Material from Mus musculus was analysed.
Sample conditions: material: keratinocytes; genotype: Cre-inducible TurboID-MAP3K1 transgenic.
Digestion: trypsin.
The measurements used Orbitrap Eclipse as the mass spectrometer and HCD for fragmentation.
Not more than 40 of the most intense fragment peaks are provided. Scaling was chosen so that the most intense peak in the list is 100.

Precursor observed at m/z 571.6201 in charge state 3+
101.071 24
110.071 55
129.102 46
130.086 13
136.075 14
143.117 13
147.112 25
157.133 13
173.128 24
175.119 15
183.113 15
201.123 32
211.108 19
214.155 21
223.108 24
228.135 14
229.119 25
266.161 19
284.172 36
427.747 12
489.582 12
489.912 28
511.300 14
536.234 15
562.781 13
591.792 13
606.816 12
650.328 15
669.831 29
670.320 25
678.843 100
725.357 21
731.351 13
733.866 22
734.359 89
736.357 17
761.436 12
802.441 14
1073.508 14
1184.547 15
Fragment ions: y1 (147.112), y2 (284.172), y4 (511.300), y6 (761.436), y10++ (606.816), y11++ (650.328), y12++ (678.843), b2 (229.119), y1-H2O (129.102), y1-NH3 (130.086), y2-H2O (266.161), y12-H2O++ (669.831), y13-H2O++ (733.866), y13-NH3++ (734.359), b2-H2O (211.108), b10-H2O++ (536.234), b11-H2O (1184.547), a2 (201.123), int. VQ (228.135), imm. Q (101.071), imm. H (110.071)
Proposed sequence: [+27.9949]-TVQGSGHQEHINIHK
Match confidence: medium, 80%
Other contenders: T[+27.9949]VQGSGHQEHINIHK [very low, 5%]
These differ only in where the modification sits.
From protein: Src substrate cortactin (Cttn, Q60598); Taxon: Mus musculus